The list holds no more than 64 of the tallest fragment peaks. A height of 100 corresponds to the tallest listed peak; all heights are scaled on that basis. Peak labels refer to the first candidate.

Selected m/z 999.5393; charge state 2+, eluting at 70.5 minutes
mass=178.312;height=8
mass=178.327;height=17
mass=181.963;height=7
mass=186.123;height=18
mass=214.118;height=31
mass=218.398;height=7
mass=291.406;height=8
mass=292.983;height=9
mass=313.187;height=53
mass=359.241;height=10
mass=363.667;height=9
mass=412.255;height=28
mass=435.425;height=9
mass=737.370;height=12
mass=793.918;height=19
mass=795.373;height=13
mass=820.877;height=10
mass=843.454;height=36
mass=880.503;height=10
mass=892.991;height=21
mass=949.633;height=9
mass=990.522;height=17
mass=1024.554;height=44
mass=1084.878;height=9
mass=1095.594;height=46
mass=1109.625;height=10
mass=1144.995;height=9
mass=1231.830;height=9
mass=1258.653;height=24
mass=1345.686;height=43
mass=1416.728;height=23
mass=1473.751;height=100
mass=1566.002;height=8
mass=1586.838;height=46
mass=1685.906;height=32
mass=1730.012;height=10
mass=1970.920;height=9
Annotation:
y3 +LAR	359.241
y8	880.503
y10 +GS	1024.554
y11 +A	1095.594
y12 +Y	1258.653
y13 +S	1345.686
y14 +A	1416.728
y15 +G	1473.751
y15++	737.370
y16 +L	1586.838
y16++	793.918
y17 +V	1685.906
y17++	843.454
y18++ +V	892.991
b2 +NV	214.118
b3 +V	313.187
b4 +V	412.255
a2	186.123
precursor-H2O++	990.522
Best hit: NVVVLGASYAGSHAAELLAR
Match probability: 99%
Molecular formula: C88H144N26O27; Precursor mass error: -2.7 ppm; Backbone bonds with an ion: 11 of 19; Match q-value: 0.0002; Neutral mass: 1997.064 Da

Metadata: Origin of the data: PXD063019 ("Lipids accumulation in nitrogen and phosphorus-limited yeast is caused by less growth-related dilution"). The study covers Yarrowia lipolytica and Rhodotorula toruloides. Sample conditions: strain: IFO0880; material: cells; method: label-free data-dependent acquisition, Orbitrap Fusion Lumos. Protease: trypsin. Fragmented using HCD.